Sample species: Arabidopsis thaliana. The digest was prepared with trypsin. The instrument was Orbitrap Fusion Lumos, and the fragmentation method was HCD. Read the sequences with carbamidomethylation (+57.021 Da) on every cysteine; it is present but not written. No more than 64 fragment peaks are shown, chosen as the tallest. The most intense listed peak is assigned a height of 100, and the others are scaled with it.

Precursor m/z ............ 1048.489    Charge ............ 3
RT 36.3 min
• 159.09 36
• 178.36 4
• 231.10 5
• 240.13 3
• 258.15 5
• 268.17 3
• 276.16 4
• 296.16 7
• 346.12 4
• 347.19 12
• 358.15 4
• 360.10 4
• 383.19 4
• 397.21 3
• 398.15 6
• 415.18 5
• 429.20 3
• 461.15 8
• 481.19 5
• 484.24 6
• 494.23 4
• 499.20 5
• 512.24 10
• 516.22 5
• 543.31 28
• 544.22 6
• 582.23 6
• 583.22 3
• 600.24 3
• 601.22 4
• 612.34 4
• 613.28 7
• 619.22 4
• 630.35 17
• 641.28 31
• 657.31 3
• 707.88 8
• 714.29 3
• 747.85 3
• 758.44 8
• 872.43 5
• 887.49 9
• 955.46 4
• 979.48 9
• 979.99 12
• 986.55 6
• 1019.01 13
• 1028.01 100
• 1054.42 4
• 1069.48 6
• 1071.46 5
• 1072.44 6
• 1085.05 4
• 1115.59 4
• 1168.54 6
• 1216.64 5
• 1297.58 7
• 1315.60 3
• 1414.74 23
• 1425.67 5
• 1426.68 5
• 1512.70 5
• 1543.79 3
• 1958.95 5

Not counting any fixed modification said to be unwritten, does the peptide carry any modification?
No reportable modification.

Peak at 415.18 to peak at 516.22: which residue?
With a residue mass of 101.05, threonine (T) matches the gap of 101.04.

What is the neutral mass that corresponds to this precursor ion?
Using (m/z − 1.00728) × 3, the mass is 3142.445 Da.

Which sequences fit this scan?
GNWGTTEDDIPPTSEEPTTEVEKSPVAEK
Match probability: 99%

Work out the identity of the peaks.
276.16 (y2), 347.19 (y3), 543.31 (y5), 630.35 (y6), 758.44 (y7), 887.49 (y8), 986.55 (y9), 1115.59 (y10), 1216.64 (y11), 1414.74 (y13), 707.88 (y13++), 1543.79 (y14), 979.48 (y18++), 1028.01 (y19++), 358.15 (b3), 415.18 (b4), 516.22 (b5), 258.15 (y2-H2O), 612.34 (y6-H2O), 1019.01 (y19-H2O++), 398.15 (b4-NH3), 499.20 (b5-NH3), 600.24 (b6-NH3), 231.10 (int TE), 268.17 (int PVA), 296.16 (int PPT), 346.12 (int TED), 360.10 (int EDD), 383.19 (int PPTS), 397.21 (int PVAE), 429.20 (int EPTT), 461.15 (int TEDD), 512.24 (int PPTSE), 544.22 (int PTSEE), 641.28 (int PPTSEE), 657.31 (int PTTEVE), 159.09 (Imm-W), 979.99 (y18++ isotope)

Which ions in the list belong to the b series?
b3, b4 and b5.

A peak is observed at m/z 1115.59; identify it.
The signal at m/z 1115.59 corresponds to y10, namely the last 10 residues (EVEKSPVAEK), charge 1+.